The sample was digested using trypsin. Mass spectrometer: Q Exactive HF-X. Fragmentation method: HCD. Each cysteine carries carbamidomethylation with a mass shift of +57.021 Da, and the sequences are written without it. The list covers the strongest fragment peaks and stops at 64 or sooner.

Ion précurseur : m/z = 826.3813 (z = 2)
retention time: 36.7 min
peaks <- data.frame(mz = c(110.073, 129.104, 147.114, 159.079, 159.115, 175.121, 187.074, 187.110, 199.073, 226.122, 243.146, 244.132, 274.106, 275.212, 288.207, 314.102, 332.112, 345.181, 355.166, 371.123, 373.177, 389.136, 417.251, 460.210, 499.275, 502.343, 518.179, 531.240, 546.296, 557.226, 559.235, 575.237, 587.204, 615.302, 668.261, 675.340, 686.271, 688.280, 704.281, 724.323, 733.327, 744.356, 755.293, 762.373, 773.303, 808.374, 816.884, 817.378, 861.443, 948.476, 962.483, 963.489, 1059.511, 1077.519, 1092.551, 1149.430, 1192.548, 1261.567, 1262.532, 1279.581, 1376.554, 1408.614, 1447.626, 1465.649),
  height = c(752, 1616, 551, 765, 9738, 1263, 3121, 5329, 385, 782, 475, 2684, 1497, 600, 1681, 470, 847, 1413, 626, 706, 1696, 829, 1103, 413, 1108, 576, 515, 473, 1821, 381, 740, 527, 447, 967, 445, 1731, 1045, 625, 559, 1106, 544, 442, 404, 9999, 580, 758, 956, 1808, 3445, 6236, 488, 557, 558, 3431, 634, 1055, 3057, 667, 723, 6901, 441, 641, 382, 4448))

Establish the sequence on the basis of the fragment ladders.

For precursor m/z 826.3813 and charge 2+: neutral mass 1650.748 Da.

y series read C-terminus first; origin at water plus a proton (19.018):
y1 175.121: +156.103 = R
y2 288.207: +113.086 = L/I
y3 417.251: +129.044 = E
y4 546.296: +129.045 = E
y5 675.340: +129.044 = E
y6 762.373: +87.033 = S
y7 861.443: +99.070 = V
y8 948.476: +87.033 = S
y9 1077.519: +129.043 = E
y10 1192.548: +115.029 = D
y11 1279.581: +87.033 = S
y12 1408.614: +129.033 = E
y13 1465.649: +57.035 = G
Delta (MH+ - last y): 186.11 = possibly S + V

The b ions, taken from the N-terminus, build up from a proton (1.007):
b2 187.110: +186.103 = possibly S + V
b3 244.132: +57.022 = G
b4 373.177: +129.045 = E
b5 460.210: +87.033 = S
b6 575.237: +115.027 = D
b7 704.281: +129.044 = E

What the steps support is [186.103 Da]GESDESVSEEELR; they leave the rest open. Read L as L or I.

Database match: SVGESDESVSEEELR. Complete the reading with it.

SV weighs 186.100, for the gap of 186.103.
Whole peptide: calculated 1650.722 Da, measured 1650.748.

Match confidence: near certain
Assignments: 159.079 internal GE-CO | 159.115 a2 | 175.121 y1 | 187.074 internal GE | 187.110 b2 | 226.122 b3-H2O | 244.132 b3 | 274.106 internal GES | 288.207 y2 | 314.102 internal ESD-H2O | 332.112 internal ESD | 345.181 a4 | 355.166 b4-H2O | 373.177 b4 | 389.136 internal GESD | 417.251 y3 | 460.210 b5 | 546.296 y4 | 557.226 b6-H2O | 575.237 b6 | 675.340 y5 | 686.271 b7-H2O | 704.281 b7 | 724.323 y13-H2O 2+ | 733.327 y13 2+ | 744.356 y6-H2O | 762.373 y6 | 773.303 b8-H2O | 817.378 p-H2O 2+ | 861.443 y7 | 948.476 y8 | 1059.511 y9-H2O | 1077.519 y9 | 1192.548 y10 | 1261.567 y11-H2O | 1279.581 y11 | 1408.614 y12 | 1447.626 y13-H2O | 1465.649 y13